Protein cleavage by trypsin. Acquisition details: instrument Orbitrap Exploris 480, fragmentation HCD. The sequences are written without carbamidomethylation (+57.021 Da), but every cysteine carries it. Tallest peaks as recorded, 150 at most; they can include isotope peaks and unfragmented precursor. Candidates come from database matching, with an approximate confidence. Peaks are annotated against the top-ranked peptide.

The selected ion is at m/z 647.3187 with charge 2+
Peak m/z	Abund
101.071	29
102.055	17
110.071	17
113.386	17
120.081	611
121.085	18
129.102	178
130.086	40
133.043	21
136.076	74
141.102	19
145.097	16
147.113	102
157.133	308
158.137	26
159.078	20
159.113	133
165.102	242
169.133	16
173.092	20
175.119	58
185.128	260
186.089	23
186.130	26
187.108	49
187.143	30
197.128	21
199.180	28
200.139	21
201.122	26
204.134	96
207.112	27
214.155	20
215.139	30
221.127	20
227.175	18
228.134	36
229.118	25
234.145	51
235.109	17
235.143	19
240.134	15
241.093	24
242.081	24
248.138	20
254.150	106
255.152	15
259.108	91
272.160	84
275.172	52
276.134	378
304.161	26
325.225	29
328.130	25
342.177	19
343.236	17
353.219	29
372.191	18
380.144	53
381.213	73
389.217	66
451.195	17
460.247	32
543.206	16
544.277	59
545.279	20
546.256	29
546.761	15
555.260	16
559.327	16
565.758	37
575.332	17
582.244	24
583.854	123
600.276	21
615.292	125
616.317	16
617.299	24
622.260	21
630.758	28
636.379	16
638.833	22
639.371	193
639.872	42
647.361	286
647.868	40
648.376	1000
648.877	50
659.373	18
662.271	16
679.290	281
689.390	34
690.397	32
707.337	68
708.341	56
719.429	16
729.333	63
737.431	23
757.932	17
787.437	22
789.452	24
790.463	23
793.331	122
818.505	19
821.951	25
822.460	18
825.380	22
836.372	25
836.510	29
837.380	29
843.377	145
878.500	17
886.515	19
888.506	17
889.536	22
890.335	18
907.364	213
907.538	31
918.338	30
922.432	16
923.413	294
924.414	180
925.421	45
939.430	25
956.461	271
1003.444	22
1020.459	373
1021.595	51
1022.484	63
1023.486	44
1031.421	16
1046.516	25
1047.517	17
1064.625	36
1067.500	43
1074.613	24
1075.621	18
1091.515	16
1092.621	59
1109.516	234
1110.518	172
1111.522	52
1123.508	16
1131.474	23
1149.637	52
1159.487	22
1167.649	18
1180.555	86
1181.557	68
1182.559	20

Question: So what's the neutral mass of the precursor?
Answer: Mass (neutral) 1292.623 Da, computed as (m/z − 1.00728) × 2.

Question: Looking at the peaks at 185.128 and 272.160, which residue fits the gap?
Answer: The residue mass of serine (S) is 87.032, which matches the gap of 87.032.

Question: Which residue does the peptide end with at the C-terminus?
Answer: K, that is, lysine.

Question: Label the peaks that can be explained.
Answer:
102.055	imm(E)
120.081	imm(F)
121.085	imm(F) M+1
129.102	y1-H2O
130.086	y1-NH3
136.076	imm(Y)
147.113	y1
157.133	a2
158.137	a2 M+1
185.128	b2
186.130	b2 M+1
234.145	y2
254.150	b3-H2O
255.152	b3-H2O M+1
272.160	b3
353.219	b4-H2O
380.144	internal SEY
381.213	y3
543.206	internal SEYY
544.277	y4
545.279	y4 M+1
546.256	y9-H2O 2+
546.761	y9-H2O 2+ M+1
555.260	y9 2+
707.337	y5
708.341	y5 M+1
923.413	y7
924.414	y7 M+1
925.421	y7 M+2
1022.484	y8
1023.486	y8 M+1
1109.516	y9
1110.518	y9 M+1
1111.522	y9 M+2
1180.555	y10
1181.557	y10 M+1
1182.559	y10 M+2

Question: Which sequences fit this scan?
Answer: LASVSEYYFSK
ID confidence: very high
Likely also present: FQLNNPMM(ox)ER, 2+, precursor 648.30. Ions: y1 175.119, b2 276.134, y2 304.161, b3 389.217, y3 451.195, y5 679.290, y6 793.331, y8 1020.459